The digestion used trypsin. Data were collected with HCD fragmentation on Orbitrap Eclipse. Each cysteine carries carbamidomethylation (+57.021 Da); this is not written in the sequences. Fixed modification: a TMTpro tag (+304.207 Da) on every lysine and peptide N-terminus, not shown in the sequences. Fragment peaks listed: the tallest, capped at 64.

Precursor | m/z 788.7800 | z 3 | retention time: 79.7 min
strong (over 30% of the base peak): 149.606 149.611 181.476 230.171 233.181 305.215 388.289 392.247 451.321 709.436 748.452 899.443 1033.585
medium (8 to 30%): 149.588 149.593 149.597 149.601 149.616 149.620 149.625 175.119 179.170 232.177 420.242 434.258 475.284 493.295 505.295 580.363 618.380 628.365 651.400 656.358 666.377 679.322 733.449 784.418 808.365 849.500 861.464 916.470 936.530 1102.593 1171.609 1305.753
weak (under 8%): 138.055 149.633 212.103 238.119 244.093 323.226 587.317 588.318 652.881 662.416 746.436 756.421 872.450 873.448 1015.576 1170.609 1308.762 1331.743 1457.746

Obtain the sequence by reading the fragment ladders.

The precursor has m/z 788.7800 and charge 3+, which gives a neutral mass of 2363.318 Da.

The y series is read from the C-terminus and starts from water plus a proton (19.018):
y1 451.321: +432.303 = K(+304.21)
y2 580.363: +129.042 = E
y3 651.400: +71.037 = A
y4 748.452: +97.052 = P
y5 849.500: +101.048 = T
y6 936.530: +87.030 = S
y7 1033.585: +97.055 = P
End of the y ladder to MH+: 1330.74 = a gap (residues unknown)

With a proton (1.007) as the starting point, the b ladder from the N-terminus reads:
b1 392.247: +391.240 = S with the terminal +304.21
b2 493.295: +101.048 = T
b3 656.358: +163.063 = Y
b4 784.418: +128.060 = Q
b5 899.443: +115.025 = D
b6 1331.743: +432.300 = K(+304.21)

Assigned peptide STYQDKPSTPAEK, theoretical mass 2363.315 Da.

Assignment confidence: confident
Fragment ions: y(1) at 451.321, y(2) at 580.363, y(3) at 651.400, y(4) at 748.452, y(5) at 849.500, y(6) at 936.530, y(7) at 1033.585, y(8)^2+ at 733.449, b(1) at 392.247, b(2) at 493.295, b(3) at 656.358, b(4) at 784.418, b(5) at 899.443, b(6) at 1331.743, b(6)^2+ at 666.377, y(7)-H2O at 1015.576, b(2)-H2O at 475.284, a(3) at 628.365, a(4) at 756.421, intact tag at 305.215